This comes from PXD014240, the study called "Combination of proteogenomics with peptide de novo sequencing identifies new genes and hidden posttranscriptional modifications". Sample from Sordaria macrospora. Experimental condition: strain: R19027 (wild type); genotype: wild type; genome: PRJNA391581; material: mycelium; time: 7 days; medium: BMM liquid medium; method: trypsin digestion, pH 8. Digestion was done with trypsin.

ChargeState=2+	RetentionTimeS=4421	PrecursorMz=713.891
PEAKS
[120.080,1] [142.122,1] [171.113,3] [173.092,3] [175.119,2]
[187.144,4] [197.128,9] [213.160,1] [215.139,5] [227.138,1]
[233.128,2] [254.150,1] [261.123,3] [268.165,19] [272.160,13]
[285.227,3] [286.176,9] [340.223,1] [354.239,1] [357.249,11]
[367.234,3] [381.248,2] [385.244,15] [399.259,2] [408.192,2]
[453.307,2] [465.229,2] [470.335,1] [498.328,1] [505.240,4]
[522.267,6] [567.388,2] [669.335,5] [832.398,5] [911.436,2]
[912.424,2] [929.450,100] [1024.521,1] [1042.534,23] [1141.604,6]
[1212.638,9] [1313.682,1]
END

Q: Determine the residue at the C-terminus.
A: Arginine [R].

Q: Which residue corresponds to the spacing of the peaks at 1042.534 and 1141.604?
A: Spacing 99.070 -> valine (V), residue mass 99.068.

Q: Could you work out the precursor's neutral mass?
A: M = (m/z − 1.00728) × 2 = 1425.767 Da.

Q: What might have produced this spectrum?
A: ITAVLPYFPYSR [99%]

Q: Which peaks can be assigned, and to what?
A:
929.450 y(7)
1042.534 y(8)
268.165 b(3)-H2O
385.244 b(4)
272.160 int TAV
357.249 a(4)
197.128 b(2)-H2O
1212.638 y(10)
286.176 b(3)
1141.604 y(9)
522.267 y(4)
669.335 y(5)
832.398 y(6)
215.139 b(2)
505.240 y(4)-NH3
187.144 a(2)
367.234 b(4)-H2O
261.123 int PY
173.092 int TA
171.113 int AV
381.248 int AVLP
233.128 int PY-CO
175.119 y(1)
912.424 y(7)-NH3
408.192 y(3)-NH3
465.229 y(7)(2+)
911.436 y(7)-H2O
1313.682 y(11)
470.335 a(5)
120.080 imm(F)
213.160 int VL
254.150 int TAV-H2O
498.328 b(5)
1024.521 y(8)-H2O

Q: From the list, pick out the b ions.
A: b2, b3, b4 and b5.

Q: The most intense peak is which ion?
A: The ion y(7) gives the peak at m/z 929.450; it corresponds to the last 7 residues (PYFPYSR), charge 1+.

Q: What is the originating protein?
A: Ribose-phosphate pyrophosphokinase 1 (SMACR_01739, A0A8S9A267), residues 85 to 96.